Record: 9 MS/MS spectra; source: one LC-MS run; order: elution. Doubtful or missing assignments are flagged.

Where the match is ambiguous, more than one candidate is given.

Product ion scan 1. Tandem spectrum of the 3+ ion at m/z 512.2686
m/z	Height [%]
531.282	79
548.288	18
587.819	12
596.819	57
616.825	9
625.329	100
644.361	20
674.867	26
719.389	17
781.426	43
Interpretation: GEVGPNTVHIPTGEK
Probability: 0.99
Peaks accounted for: y5+ 531.282 | y10++ 548.288 | y11-H2O++ 587.819 | y11++ 596.819 | y12-NH3++ 616.825 | y12++ 625.329 | y6+ 644.361 | y13++ 674.867 | y7+ 781.426

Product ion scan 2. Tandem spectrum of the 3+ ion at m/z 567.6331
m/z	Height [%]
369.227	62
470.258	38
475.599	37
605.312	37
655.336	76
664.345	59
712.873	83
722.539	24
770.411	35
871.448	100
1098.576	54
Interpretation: YLPTQQVTYHTPPR
Probability: 0.90
Peaks accounted for: y3+ 369.227 | y10-NH3++ 605.312 | y11-H2O++ 655.336 | y11++ 664.345 | y12++ 712.873 | y7+ 871.448 | y9+ 1098.576

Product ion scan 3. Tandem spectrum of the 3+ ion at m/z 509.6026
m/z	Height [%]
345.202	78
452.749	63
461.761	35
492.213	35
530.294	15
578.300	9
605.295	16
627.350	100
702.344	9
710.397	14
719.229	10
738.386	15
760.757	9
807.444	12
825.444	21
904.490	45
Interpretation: FSQEIPPTPGQPTK
Probability: 0.90
Peaks accounted for: y9-H2O++ 452.749 | y9++ 461.761 | b4+ 492.213 | y5+ 530.294 | b5+ 605.295 | y6+ 627.350 | b6+ 702.344 | y7-H2O+ 710.397 | y8-H2O+ 807.444 | y8+ 825.444 | y9-H2O+ 904.490

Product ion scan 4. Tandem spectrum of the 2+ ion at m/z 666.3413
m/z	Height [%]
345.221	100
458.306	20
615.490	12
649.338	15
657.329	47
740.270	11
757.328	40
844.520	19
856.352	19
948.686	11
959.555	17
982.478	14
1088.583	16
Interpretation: QDEDSSIVIPTK
Probability: 0.90
Peaks accounted for: y4+ 458.306 | precursor-H2O++ 657.329 | y8+ 844.520 | b8-H2O+ 856.352 | y9+ 959.555 | y10+ 1088.583

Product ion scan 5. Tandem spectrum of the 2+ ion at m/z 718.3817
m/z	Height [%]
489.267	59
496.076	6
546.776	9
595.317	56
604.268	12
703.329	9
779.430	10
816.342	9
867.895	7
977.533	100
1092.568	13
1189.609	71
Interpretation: FVPDPTFEEVKK
Probability: 0.90
Peaks accounted for: y8++ 489.267 | y9++ 546.776 | y10++ 595.317 | int PTFEEV 703.329 | y6+ 779.430 | y8+ 977.533 | y9+ 1092.568 | y10+ 1189.609

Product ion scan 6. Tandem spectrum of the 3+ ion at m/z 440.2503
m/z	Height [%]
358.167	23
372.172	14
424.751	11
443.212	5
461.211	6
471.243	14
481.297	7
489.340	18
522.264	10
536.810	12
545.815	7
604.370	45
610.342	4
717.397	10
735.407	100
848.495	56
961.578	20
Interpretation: VEELIMDTLKK
Probability: 0.99
Peaks accounted for: b3+ 358.167 | y7++ 424.751 | int IMDT 461.211 | b4+ 471.243 | y8++ 481.297 | y4+ 489.340 | y9-H2O++ 536.810 | y9++ 545.815 | y5+ 604.370 | y10++ 610.342 | y6-H2O+ 717.397 | y6+ 735.407 | y7+ 848.495 | y8+ 961.578

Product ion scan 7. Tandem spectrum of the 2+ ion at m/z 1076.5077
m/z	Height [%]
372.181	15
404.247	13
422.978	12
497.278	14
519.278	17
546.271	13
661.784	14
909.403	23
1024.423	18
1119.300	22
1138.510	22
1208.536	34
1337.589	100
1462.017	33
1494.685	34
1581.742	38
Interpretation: SIIEESGVEAIDM(ox)QDDGTVK
Probability: 0.90
Peaks accounted for: y4+ 404.247 | y5+ 519.278 | y8+ 909.403 | y9+ 1024.423 | y11+ 1208.536 | y12+ 1337.589

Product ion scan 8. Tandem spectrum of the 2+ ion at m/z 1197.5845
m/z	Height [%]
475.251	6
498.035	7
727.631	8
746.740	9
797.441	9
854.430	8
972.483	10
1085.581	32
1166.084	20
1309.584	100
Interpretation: LHTGVGM(ox)IFLPQDDTFMQEAK
Probability: 0.60
Peaks accounted for: y4+ 475.251 | b9+ 972.483 | b10+ 1085.581 | y11+ 1309.584

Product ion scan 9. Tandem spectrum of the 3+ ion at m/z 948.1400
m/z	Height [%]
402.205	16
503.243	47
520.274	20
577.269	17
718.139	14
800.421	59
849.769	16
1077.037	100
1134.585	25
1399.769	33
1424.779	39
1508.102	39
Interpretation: SNDLFIGFNASDHPESVVLPSLPDGSK
Probability: 0.60
Peaks accounted for: y5+ 503.243 | b5+ 577.269 | y8+ 800.421 | y21++ 1077.037 | y14+ 1424.779

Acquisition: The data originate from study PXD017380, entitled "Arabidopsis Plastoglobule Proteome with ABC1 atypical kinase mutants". The biological source of the sample is Arabidopsis thaliana. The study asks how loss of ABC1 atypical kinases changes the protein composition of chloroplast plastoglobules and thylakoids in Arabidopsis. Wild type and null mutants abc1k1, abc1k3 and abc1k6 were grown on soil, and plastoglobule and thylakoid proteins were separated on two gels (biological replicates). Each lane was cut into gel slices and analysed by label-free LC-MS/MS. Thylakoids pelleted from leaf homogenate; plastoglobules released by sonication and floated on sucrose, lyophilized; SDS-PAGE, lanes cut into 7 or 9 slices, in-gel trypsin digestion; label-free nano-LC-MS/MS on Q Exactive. Conditions of this sample: strain: Col-0; time: 2.5 weeks growth; medium: soil, 16 hour photoperiod. The peptides come from proteins digested with trypsin. Data were collected on Q Exactive.